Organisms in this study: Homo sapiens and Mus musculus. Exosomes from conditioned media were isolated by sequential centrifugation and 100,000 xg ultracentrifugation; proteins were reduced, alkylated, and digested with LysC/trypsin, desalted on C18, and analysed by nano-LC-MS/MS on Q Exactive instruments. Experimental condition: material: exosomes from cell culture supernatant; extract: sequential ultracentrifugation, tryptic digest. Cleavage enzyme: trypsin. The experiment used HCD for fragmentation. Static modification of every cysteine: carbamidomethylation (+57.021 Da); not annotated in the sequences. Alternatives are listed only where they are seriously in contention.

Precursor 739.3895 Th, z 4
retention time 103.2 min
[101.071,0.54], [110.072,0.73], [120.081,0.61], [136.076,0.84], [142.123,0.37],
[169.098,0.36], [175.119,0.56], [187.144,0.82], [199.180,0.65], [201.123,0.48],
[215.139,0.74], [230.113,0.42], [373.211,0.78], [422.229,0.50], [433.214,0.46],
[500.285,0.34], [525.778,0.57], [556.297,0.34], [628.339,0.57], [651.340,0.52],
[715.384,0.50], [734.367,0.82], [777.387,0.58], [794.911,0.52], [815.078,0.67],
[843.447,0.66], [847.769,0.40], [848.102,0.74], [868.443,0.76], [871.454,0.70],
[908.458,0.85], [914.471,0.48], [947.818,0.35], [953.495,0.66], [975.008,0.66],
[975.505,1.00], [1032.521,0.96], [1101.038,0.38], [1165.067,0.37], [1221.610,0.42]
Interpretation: ITQAVLGAHDGGVFGLCALRDGTLVSGGGR
Assignment confidence: highly likely
Molecular formula: C126H208N40O40S
Precursor error: +3.3 ppm
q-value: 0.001
Source protein: Echinoderm microtubule-associated protein-like 2 (EML2, O95834)
Location: 285-314
Protein's organism: Homo sapiens
Precursor neutral mass: 2953.529 Da
Order not shown by the fragments: G7-A8, G11-V13, G15-V25, S26-G28
Fragment ions:
101.071	immonium Q
110.072	immonium H
120.081	immonium F
175.119	y1
187.144	a2
215.139	b2
230.113	int(TQ)
433.214	y5
628.339	y7-17
734.367	y22^3
794.911	y16^2
847.769	y26^3
848.102	y26^3 13C
868.443	y17^2
871.454	y27^3
908.458	b28^3
947.818	y29^3
975.008	y20^2
975.505	y20^2 13C
1032.521	y21^2
1101.038	y22^2
1165.067	y24^2
1221.610	y25^2